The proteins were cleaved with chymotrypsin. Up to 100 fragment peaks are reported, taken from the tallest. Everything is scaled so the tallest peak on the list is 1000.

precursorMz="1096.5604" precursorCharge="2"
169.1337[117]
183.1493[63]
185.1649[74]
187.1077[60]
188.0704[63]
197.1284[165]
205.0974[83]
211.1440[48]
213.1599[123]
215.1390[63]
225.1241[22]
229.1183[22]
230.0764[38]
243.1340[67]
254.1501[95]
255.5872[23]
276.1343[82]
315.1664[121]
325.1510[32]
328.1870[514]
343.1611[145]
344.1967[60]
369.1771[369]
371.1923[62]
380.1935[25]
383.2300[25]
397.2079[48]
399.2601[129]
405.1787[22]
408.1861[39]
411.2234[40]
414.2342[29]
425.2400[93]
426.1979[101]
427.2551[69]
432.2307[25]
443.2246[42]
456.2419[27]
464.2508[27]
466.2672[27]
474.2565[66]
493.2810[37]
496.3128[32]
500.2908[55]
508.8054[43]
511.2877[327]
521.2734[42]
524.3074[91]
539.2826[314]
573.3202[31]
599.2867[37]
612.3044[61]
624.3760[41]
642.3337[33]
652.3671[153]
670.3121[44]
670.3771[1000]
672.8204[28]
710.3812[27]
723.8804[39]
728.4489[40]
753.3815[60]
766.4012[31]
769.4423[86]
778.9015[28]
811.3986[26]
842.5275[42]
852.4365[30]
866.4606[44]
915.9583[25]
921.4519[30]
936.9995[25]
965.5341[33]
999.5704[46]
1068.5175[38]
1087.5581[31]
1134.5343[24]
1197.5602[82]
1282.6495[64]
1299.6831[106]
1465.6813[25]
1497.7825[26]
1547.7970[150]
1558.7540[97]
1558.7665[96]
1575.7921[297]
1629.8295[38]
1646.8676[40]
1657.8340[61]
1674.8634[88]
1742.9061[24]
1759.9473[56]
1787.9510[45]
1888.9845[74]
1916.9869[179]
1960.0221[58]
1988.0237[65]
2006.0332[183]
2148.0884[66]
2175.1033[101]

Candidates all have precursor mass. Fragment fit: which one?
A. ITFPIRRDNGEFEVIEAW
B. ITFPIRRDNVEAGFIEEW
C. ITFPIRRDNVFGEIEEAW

A fits best. The b and y ion matches total 14 for A, 6 for B and 10 for C.

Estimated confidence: 0.99
Marked peaks:
* 205.0974 = y1 +W
* 276.1343 = y2 +A
* 405.1787 = y3 +E
* 915.9583 = y15^2
* 215.1390 = b2 +IT
* 728.4489 = b6
* 999.5704 = b8 +RD
* 1299.6831 = b11 +NGE
* 723.8804 = b12^2 +F
* 1575.7921 = b13 +E
* 1674.8634 = b14 +V
* 1787.9510 = b15 +I
* 1916.9869 = b16 +E
* 1988.0237 = b17 +A
* 197.1284 = b2-H2O
* 344.1967 = b3-H2O
* 1282.6495 = b11-NH3
* 1558.7665 = b13-NH3
* 1657.8340 = b14-NH3
* 1547.7970 = a13
* 1646.8676 = a14
* 1759.9473 = a15
* 1888.9845 = a16
* 1960.0221 = a17
* 1087.5581 = p-H2O^2